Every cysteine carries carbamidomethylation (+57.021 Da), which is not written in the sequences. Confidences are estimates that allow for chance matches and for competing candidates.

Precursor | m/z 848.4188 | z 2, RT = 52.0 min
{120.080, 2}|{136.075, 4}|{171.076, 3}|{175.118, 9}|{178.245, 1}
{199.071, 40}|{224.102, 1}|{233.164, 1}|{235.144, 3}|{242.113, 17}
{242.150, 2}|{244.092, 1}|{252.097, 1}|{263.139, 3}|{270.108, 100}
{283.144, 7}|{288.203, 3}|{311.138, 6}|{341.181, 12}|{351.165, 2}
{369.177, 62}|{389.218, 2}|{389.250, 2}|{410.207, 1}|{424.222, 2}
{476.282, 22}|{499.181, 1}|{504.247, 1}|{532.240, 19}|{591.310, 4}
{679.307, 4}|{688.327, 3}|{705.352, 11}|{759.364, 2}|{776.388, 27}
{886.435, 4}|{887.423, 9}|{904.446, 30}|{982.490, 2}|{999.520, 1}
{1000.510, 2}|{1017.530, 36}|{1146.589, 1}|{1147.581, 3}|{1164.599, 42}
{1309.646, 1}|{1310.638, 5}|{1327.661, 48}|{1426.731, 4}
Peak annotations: 175.12 is y1, 288.20 is y2, 389.25 is y3, 476.28 is y4, 591.31 is y5, 705.35 is y6, 776.39 is y7, 904.45 is y8, 1017.53 is y9, 1164.60 is y10, 1327.66 is y11, 1426.73 is y12, 199.07 is b2, 270.11 is b3, 369.18 is b4, 532.24 is b5, 679.31 is b6, 688.33 is y6-NH3, 759.36 is y7-NH3, 886.44 is y8-H2O, 887.42 is y8-NH3, 999.52 is y9-H2O, 1000.51 is y9-NH3, 1146.59 is y10-H2O, 1147.58 is y10-NH3, 1309.65 is y11-H2O, 1310.64 is y11-NH3, 252.10 is b3-H2O, 351.17 is b4-H2O, 171.08 is a2, 242.11 is a3, 341.18 is a4, 504.25 is a5, 235.14 is int. VY-CO, 242.15 is int. LQ, 263.14 is int. VY, 283.14 is int. YF-CO, 311.14 is int. YF, 389.22 is int. FLQ, 410.21 is int. VYF, 424.22 is int. YFL, 120.08 is Imm-F, 136.08 is Imm-Y
Candidate: [+26.0157]-DGAVYFLQANDSTLR - 0.90
Mods: an acetaldehyde adduct on the N-terminus
Calculated monoisotopic mass: 1694.8264 Da
Precursor mass error: -2.0 ppm
Intensity explained: 99%
Bonds covered: 13 of 14
Measured neutral mass: 1694.823 Da
Residues the ladder does not order: D1-G2

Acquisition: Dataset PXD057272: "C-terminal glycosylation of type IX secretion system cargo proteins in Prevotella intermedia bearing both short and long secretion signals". Biological source: Prevotella intermedia ATCC 25611 = DSM 20706. Sample details: strain: ATCC 25611; medium: brain-heart infusion and tryptic soy broth with hemin, vitamin K and cysteine; time: 24 h growth. Digestion of the proteins employed trypsin. Mass spectrometer used: Orbitrap Fusion Lumos.